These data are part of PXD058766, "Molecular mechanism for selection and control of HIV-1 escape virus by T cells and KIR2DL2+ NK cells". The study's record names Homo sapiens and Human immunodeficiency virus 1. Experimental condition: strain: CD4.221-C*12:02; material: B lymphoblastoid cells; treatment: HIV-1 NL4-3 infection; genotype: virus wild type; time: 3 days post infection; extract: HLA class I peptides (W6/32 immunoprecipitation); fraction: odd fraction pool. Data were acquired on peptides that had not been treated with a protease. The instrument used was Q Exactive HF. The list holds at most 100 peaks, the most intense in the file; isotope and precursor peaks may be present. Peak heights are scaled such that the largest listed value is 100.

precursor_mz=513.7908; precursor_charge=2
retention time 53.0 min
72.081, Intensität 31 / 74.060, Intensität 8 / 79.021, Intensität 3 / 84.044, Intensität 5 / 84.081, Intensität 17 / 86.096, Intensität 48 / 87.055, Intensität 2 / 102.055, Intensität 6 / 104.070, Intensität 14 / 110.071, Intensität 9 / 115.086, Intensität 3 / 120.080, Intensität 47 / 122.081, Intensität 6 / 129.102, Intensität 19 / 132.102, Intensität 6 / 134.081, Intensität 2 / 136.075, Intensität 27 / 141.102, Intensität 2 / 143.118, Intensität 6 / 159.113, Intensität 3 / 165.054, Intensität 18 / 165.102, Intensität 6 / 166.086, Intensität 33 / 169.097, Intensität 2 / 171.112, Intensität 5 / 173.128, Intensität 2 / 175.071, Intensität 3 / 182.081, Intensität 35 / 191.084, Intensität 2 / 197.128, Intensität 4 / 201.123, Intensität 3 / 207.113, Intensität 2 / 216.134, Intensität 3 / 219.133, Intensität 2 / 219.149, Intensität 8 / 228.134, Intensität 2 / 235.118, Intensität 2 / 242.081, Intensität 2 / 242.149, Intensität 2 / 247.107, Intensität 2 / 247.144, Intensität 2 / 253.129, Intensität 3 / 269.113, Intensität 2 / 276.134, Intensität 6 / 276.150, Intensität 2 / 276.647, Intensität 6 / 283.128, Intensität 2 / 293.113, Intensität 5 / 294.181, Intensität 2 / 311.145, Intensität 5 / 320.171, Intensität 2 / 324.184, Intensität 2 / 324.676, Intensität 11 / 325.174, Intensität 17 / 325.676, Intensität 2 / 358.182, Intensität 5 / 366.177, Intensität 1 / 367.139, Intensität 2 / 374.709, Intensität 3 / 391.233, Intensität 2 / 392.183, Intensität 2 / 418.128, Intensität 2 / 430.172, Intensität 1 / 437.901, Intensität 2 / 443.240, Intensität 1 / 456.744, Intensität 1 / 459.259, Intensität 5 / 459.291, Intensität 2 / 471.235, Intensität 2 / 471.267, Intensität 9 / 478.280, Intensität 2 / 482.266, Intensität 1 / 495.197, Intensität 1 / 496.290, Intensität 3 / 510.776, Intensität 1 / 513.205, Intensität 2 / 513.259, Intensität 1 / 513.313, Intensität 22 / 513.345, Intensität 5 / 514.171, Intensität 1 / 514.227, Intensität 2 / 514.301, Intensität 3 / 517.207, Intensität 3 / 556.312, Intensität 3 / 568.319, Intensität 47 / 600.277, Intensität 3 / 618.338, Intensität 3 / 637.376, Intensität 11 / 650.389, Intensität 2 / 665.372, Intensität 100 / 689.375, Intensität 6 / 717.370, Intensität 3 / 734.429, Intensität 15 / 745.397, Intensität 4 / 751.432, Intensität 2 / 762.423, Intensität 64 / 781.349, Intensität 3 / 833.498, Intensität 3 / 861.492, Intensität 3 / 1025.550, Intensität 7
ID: NSRIPPPVF
Estimated confidence: 99%
Mods: none; Share of listed intensity explained: 54%; Bonds covered: 6 of 8; Protein: E3 ubiquitin-protein ligase UBR4 (UBR4, Q5T4S7); Protein positions: 3178-3186; Species: Homo sapiens; Order taken from the database: N1-R3
Assigned peaks: 72.081 = immonium V, 86.096 = immonium L/I, 87.055 = a(1)+, 120.080 = immonium F, 166.086 = y(1)+, 197.128 = internal PV, 247.144 = y(2)-H2O+, 276.150 = b(5)-NH3++, 294.181 = internal PPV, 324.184 = b(6)-H2O++, 324.676 = b(6)-NH3++, 358.182 = b(3)+, 391.233 = internal PPPV, 459.259 = y(4)+, 471.267 = b(4)+, 556.312 = y(5)+, 568.319 = b(5)+, 637.376 = a(6)+, 665.372 = b(6)+, 734.429 = a(7)+, 745.397 = b(7)-NH3+, 762.423 = b(7)+, 833.498 = a(8)+, 861.492 = b(8)+